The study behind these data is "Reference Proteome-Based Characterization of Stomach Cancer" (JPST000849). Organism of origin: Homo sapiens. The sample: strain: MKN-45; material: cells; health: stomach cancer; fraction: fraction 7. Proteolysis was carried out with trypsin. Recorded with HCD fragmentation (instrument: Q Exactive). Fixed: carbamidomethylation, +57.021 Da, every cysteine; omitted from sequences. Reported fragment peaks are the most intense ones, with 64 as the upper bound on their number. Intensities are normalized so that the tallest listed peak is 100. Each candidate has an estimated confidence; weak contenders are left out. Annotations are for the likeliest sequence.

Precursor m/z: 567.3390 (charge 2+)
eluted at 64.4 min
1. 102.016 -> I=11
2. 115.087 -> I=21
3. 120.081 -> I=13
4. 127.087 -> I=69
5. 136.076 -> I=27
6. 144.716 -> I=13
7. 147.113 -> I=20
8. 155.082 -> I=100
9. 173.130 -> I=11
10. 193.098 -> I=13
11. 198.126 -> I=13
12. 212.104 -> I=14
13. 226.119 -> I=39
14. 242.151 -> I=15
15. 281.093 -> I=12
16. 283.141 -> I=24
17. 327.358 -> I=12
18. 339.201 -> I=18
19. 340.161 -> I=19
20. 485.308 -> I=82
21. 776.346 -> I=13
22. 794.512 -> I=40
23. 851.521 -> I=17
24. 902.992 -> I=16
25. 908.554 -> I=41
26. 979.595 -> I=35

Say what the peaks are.
mz,ion
127.087,a2
147.113,y1
155.082,b2
198.126,a3
212.104,internal GGP
226.119,b3
242.151,internal QL
283.141,b4
339.201,internal LPQ
340.161,b5
485.308,y4
794.512,y7
908.554,y9
979.595,y10

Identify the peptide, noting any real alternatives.
GPAGGPVLPQLK
Chance of being right: 99%

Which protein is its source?
Ras and Rab interactor 1 (RIN1, Q13671), residues 196 to 207.

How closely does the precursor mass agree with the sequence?
A theoretical m/z of 567.3375 puts the error at +2.6 ppm.

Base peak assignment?
What appears at m/z 155.082 is b2, namely the first 2 residues (GP), charge 1+.

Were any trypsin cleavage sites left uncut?
No missed sites.